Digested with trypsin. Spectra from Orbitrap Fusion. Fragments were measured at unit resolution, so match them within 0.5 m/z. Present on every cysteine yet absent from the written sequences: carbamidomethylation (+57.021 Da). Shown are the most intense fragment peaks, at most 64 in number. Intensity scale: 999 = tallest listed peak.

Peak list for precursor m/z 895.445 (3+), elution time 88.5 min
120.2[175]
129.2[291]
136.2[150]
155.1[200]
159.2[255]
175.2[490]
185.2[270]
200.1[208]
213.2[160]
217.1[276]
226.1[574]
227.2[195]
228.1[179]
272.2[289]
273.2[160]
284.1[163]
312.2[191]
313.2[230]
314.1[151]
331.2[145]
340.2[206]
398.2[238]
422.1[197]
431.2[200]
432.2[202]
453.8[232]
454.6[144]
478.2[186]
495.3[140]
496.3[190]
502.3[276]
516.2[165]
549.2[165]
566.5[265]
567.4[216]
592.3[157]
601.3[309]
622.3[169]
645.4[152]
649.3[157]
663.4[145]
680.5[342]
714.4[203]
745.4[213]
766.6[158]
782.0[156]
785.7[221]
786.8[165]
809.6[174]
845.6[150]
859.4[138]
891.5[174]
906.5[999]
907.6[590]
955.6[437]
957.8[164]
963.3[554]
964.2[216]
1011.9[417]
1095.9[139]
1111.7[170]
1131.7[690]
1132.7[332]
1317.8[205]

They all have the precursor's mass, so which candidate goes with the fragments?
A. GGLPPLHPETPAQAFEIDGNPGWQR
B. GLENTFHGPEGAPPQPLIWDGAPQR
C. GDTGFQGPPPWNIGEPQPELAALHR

Answer: C

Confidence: firm
Labelled peaks: y1 (175.2); y2 (312.2); y3++ (213.2); y4 (496.3); y5 (567.4); y6 (680.5); y7 (809.6); y8 (906.5); y8++ (453.8); y10 (1131.7); y10++ (566.5); y12 (1317.8); y17++ (963.3); y18++ (1011.9); y21+++ (785.7); b4 (331.2); b5 (478.2); b2-H2O (155.1); b4-H2O (313.2); b7-H2O (645.4); b7 or y6-NH3 (663.4); immonium F (120.2); immonium W (159.2); y8 isotope (907.6); y10 isotope (1132.7)